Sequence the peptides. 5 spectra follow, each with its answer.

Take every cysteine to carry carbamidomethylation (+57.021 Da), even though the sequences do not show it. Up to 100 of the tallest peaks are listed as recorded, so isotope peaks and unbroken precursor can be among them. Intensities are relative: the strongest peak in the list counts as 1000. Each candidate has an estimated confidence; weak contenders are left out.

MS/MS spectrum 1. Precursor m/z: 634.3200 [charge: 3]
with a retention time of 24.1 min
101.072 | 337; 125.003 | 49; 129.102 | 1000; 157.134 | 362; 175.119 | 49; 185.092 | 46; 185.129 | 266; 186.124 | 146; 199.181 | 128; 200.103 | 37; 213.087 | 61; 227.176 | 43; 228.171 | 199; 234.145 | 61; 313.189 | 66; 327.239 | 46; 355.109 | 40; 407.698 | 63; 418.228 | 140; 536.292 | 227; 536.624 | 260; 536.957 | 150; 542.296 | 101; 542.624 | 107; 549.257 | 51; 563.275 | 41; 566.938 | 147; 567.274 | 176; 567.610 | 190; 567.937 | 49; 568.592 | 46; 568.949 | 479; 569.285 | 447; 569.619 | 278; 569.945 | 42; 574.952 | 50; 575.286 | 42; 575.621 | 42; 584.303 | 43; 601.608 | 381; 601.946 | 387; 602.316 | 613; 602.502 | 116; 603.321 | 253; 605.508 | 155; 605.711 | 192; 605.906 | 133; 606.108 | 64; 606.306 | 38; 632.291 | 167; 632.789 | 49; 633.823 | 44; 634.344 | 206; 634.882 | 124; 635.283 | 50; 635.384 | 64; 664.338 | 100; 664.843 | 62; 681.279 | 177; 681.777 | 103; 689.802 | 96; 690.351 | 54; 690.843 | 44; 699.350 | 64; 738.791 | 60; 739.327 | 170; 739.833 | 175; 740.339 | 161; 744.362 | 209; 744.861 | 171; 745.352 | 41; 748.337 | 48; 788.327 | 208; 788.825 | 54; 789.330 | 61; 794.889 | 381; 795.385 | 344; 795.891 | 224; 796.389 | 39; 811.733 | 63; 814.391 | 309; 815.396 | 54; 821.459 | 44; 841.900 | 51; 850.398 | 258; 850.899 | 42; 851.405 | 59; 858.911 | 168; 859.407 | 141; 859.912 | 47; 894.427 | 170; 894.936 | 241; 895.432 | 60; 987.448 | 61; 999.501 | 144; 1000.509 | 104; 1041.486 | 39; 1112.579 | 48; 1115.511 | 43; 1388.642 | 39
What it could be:
1. LAQTCSQIGKPDPSPSSK | secure
Calculated mass: 1899.9360 Da | Order taken from the database: S6-Q7, G9-K10, P11-D12, P13-S14, P15-S16, S17-K18
Assigned peaks: 234.145 = y2 | 418.228 = y4 | 602.316 = y6 | 814.391 = y8 | 407.698 = y8++ | 999.501 = y10 | 1112.579 = y11 | 664.338 = y13++ | 744.362 = y14++ | 794.889 = y15++ | 858.911 = y16++ | 894.427 = y17++ | 185.129 = b2 | 313.189 = b3 | 129.102 = y1-H2O | 584.303 = y6-H2O | 850.398 = y16-NH3++ | 157.134 = a2 | 101.072 = Q immonium | 603.321 = y6 M+1 | 664.843 = y13++ M+1 | 744.861 = y14++ M+1 | 795.385 = y15++ M+1 | 795.891 = y15++ M+2 | 796.389 = y15++ M+3 | 815.396 = y8 M+1 | 850.899 = y16-NH3++ M+1 | 851.405 = y16-NH3++ M+2 | 859.407 = y16++ M+1 | 859.912 = y16++ M+2 | 894.936 = y17++ M+1 | 895.432 = y17++ M+2 | 1000.509 = y10 M+1

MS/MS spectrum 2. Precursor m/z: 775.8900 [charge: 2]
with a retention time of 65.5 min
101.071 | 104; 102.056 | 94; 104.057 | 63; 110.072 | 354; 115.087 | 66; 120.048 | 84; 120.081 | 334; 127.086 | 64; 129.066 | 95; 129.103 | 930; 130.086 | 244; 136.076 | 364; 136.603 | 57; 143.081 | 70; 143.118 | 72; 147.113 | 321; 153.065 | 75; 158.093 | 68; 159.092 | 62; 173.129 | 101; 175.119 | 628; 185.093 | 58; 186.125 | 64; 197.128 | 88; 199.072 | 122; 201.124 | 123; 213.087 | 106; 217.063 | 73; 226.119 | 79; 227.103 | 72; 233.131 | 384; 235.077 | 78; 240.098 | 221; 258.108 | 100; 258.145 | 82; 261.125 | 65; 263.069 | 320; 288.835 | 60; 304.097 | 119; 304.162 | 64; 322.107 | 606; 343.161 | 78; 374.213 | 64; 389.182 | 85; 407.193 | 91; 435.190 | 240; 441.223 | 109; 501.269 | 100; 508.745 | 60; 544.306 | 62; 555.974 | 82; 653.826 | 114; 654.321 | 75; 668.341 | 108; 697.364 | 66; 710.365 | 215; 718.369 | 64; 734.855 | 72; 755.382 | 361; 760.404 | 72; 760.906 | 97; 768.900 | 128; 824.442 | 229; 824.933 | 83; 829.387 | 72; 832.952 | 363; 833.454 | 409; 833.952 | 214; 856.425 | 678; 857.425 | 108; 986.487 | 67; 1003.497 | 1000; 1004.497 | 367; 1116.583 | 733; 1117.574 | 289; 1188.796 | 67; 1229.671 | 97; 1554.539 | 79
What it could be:
1. SSM(ox)ILFTSLNHER | probable
Calculated mass: 1549.7559 Da | Order taken from the database: S1-M3, L9-N10
Assigned peaks: 175.119 = y1 | 304.162 = y2 | 441.223 = y3 | 668.341 = y5 | 755.382 = y6 | 856.425 = y7 | 1003.497 = y8 | 1116.583 = y9 | 1229.671 = y10 | 322.107 = b3 | 435.190 = b4 | 158.093 = y1-NH3 | 258.108 = b3-CH4SO | 304.097 = b3-H2O | 407.193 = a4 | 173.129 = SL-CO internal | 201.124 = SL internal | 217.063 = SM(ox)-H2O internal | 233.131 = M(ox)I-CO internal | 235.077 = SM(ox) internal | 261.125 = M(ox)I internal | 374.213 = M(ox)IL internal | 102.056 = E immonium | 110.072 = H immonium | 120.081 = F immonium | 857.425 = y7 M+1 | 1004.497 = y8 M+1

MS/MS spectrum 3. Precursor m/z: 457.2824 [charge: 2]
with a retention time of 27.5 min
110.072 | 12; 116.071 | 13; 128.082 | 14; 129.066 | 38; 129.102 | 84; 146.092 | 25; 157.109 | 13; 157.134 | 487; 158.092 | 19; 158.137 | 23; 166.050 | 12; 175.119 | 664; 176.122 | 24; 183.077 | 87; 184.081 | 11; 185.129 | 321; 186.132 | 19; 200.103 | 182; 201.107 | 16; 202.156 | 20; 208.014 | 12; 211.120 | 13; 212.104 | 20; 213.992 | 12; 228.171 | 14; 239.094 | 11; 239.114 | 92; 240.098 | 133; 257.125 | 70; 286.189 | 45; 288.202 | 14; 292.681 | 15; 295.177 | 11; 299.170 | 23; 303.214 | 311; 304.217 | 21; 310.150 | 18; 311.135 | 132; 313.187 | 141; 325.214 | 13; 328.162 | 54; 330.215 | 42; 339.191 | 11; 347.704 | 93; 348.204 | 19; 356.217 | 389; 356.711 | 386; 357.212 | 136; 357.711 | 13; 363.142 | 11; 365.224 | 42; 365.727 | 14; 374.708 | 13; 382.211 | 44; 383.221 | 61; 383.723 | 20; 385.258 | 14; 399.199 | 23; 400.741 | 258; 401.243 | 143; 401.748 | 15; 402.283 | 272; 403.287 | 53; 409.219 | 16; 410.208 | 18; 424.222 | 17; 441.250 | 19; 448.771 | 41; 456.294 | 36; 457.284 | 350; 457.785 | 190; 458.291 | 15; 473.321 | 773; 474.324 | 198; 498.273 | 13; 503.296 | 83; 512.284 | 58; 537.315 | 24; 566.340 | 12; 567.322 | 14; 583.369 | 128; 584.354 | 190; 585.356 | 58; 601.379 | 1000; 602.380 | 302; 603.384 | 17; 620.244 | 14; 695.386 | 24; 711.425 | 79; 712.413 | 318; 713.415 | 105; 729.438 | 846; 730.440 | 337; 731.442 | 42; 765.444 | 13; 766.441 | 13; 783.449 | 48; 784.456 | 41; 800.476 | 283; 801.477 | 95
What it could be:
1. LAQQAVKR | secure
Calculated mass: 912.5505 Da | Order taken from the database: none
Assigned peaks: 175.119 = y1 | 303.214 = y2 | 402.283 = y3 | 473.321 = y4 | 601.379 = y5 | 729.438 = y6 | 365.224 = y6++ | 800.476 = y7 | 400.741 = y7++ | 185.129 = b2 | 313.187 = b3 | 441.250 = b4 | 512.284 = b5 | 157.109 = y1-H2O | 158.092 = y1-NH3 | 286.189 = y2-NH3 | 385.258 = y3-NH3 | 584.354 = y5-NH3 | 292.681 = y5-NH3++ | 712.413 = y6-NH3 | 356.711 = y6-NH3++ | 783.449 = y7-NH3 | 295.177 = b3-H2O | 424.222 = b4-NH3 | 157.134 = a2 | 448.771 = precursor-NH3++ | 457.284 = precursor++ | 200.103 = AQ internal | 228.171 = VK internal | 257.125 = QQ internal | 299.170 = QAV internal | 328.162 = AQQ internal | 399.199 = AQQA internal | 158.137 = a2 M+1 | 176.122 = y1 M+1 | 186.132 = b2 M+1 | 201.107 = AQ internal M+1 | 304.217 = y2 M+1 | 357.212 = y6-NH3++ M+1 | 357.711 = y6-NH3++ M+2 | 365.727 = y6++ M+1 | 401.243 = y7++ M+1 | 401.748 = y7++ M+2 | 403.287 = y3 M+1 | 457.785 = precursor++ M+1 | 458.291 = precursor++ M+2 | 474.324 = y4 M+1 | 585.356 = y5-NH3 M+1 | 602.380 = y5 M+1 | 603.384 = y5 M+2 | 713.415 = y6-NH3 M+1 | 730.440 = y6 M+1 | 731.442 = y6 M+2 | 784.456 = y7-NH3 M+1 | 801.477 = y7 M+1

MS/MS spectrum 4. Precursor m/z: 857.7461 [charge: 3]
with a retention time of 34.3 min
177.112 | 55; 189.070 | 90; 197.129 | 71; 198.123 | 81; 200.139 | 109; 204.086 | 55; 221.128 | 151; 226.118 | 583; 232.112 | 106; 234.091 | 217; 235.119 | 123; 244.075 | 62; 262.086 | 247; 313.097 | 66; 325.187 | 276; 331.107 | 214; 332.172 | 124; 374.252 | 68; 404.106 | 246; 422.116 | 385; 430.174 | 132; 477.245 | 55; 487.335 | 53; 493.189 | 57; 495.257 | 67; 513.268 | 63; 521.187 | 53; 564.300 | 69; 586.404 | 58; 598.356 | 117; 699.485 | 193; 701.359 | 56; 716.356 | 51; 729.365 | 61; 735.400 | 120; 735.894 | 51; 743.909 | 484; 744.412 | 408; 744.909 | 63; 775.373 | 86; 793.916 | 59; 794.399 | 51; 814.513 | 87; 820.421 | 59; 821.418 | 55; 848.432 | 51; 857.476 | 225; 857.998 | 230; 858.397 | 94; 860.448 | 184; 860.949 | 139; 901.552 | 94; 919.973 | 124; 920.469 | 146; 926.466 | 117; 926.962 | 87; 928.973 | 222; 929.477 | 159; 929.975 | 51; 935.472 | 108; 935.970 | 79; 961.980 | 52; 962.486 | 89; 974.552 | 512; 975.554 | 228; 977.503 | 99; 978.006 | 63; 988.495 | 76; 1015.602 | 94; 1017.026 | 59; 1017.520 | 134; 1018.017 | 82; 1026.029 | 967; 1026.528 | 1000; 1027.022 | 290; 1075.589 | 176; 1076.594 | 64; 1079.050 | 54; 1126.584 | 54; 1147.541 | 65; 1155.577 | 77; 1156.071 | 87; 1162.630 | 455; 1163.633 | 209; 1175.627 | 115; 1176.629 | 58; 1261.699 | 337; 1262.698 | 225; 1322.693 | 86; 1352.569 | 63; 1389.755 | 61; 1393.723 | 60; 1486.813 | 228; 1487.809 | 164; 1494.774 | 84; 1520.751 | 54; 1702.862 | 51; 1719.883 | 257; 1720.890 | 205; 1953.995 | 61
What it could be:
1. CTCVPPHPQTAFCNSDLVIRAK | secure
Calculated mass: 2570.2192 Da | Order taken from the database: C1-T2, P8-Q9, C13-N14, R20-K22
Assigned peaks: 374.252 = y3 | 487.335 = y4 | 586.404 = y5 | 699.485 = y6 | 814.513 = y7 | 901.552 = y8 | 1175.627 = y10 | 1322.693 = y11 | 1393.723 = y12 | 1494.774 = y13 | 1719.883 = y15 | 860.448 = y15++ | 928.973 = y16++ | 1953.995 = y17 | 977.503 = y17++ | 1026.029 = y18++ | 1155.577 = y20++ | 262.086 = b2 | 422.116 = b3 | 521.187 = b4 | 200.139 = y2-H2O | 1702.862 = y15-NH3 | 919.973 = y16-H2O++ | 1017.026 = y18-H2O++ | 1017.520 = y18-NH3++ | 244.075 = b2-H2O | 404.106 = b3-H2O | 234.091 = a2 | 493.189 = a4 | 332.172 = PPH internal | 860.949 = y15++ M+1 | 920.469 = y16-H2O++ M+1 | 929.477 = y16++ M+1 | 929.975 = y16++ M+2 | 978.006 = y17++ M+1 | 1018.017 = y18-NH3++ M+1 | 1026.528 = y18++ M+1 | 1027.022 = y18++ M+2 | 1156.071 = y20++ M+1 | 1176.629 = y10 M+1 | 1720.890 = y15 M+1

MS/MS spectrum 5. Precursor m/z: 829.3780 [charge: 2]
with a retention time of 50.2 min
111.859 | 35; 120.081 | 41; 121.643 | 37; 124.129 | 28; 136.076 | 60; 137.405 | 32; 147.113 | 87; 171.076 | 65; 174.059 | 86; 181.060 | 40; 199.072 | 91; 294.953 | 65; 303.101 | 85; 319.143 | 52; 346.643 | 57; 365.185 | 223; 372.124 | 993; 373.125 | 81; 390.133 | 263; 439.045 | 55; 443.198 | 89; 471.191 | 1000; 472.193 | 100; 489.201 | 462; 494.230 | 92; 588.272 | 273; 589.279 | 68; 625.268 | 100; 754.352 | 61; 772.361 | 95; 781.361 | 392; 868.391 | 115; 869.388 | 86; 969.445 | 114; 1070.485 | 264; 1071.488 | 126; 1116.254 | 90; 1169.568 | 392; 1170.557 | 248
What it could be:
1. (ac)-MESVVTTSGVMESMK | secure
Calculated mass: 1656.7409 Da | Order taken from the database: G9-V10, S13-M14
Assigned peaks: 147.113 = y1 | 365.185 = y3 | 494.230 = y4 | 625.268 = y5 | 781.361 = y7 | 868.391 = y8 | 969.445 = y9 | 1070.485 = y10 | 1169.568 = y11 | 174.059 = b1 | 303.101 = b2 | 390.133 = b3 | 489.201 = b4 | 588.272 = b5 | 372.124 = b3-H2O | 471.191 = b4-H2O | 772.361 = b7-H2O | 373.125 = b3-H2O M+1 | 472.193 = b4-H2O M+1 | 589.279 = b5 M+1 | 869.388 = y8 M+1 | 1071.488 = y10 M+1

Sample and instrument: Derived from Homo sapiens. Note that fragmentation was by HCD.